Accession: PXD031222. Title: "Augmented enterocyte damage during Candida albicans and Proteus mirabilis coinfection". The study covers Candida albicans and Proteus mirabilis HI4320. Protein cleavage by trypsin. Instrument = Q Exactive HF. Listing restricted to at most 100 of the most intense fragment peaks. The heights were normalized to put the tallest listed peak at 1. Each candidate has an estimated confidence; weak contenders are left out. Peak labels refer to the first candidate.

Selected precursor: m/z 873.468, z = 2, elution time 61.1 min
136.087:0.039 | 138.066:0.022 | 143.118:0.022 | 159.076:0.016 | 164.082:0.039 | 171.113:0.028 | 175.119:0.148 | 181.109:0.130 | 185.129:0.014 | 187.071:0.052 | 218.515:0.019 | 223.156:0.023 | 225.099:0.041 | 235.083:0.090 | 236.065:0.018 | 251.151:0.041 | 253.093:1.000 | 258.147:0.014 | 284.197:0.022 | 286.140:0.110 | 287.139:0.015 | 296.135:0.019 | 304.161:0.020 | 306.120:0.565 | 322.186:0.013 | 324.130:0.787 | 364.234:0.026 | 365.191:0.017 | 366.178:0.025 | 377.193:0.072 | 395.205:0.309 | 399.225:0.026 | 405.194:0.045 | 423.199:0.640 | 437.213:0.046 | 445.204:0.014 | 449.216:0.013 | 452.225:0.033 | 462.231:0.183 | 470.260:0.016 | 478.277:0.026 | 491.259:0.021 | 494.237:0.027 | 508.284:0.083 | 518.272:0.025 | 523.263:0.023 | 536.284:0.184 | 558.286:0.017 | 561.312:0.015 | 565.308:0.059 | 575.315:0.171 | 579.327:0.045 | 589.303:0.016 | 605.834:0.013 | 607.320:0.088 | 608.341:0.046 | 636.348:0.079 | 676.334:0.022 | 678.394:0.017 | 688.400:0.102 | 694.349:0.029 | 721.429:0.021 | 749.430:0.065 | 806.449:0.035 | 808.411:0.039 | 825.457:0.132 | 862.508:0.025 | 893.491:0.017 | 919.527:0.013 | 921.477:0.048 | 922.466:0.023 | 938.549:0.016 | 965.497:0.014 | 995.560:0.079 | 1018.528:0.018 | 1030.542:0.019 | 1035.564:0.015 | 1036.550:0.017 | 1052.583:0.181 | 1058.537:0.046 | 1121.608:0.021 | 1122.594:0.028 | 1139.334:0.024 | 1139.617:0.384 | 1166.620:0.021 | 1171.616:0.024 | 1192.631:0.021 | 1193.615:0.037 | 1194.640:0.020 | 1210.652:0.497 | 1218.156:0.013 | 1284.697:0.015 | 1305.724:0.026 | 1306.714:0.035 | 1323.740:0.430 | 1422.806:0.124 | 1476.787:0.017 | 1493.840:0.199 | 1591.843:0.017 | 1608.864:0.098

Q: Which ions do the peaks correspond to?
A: y1 +R 175.119; y2 +E 304.161; y4 +GT 462.231; y5 +I 575.315; y6 +I 688.400; y7 +H 825.457; y8 +L 938.549; y9 +G 995.560; y10 +G 1052.583; y11 +S 1139.617; y12 +A 1210.652; y12++ 605.834; y13 +L 1323.740; y14 +V 1422.806; y15 +A 1493.840; y16 +D 1608.864; b2 +HD 253.093; b3 +A 324.130; b4 +V 423.199; b5 +L 536.284; b6 +A 607.320; b7 +S 694.349; b10 +GGL 921.477; b11 +H 1058.537; b12 +I 1171.616; b13 +I 1284.697; y2-NH3 287.139; y4-NH3 445.204; y5-NH3 558.286; y10-NH3 1035.564; y11-H2O 1121.608; y11-NH3 1122.594; y11-H2O++ 561.312; y13-H2O 1305.724; y13-NH3 1306.714; y16-NH3 1591.843; b2-H2O 235.083; b3-H2O 306.120; b5-H2O 518.272; b7-H2O 676.334; a2 225.099; a3 296.135; a4 395.205; a5 508.284; a6 579.327; a11 1030.542; int. AV-CO 143.118; int. AS 159.076; int. AV 171.113; int. LA 185.129; int. DA 187.071; int. LH-CO 223.156; int. LH 251.151; int. AVL 284.197; int. DAV 286.140; int. LHI 364.234; int. GGLH 365.191; int. DAVL 399.225

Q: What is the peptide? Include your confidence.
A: HDAVLASGGLHIIGTER
Confidence: firm
Next best: nothing close

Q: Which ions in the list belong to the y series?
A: y1, y2, y4, y5, y6, y7, y8, y9, y10, y11, y12, y13, y14, y15 and y16.

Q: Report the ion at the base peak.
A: m/z: 253.093 | Ion: b2 | Description: the first 2 residues (HD), charge 1+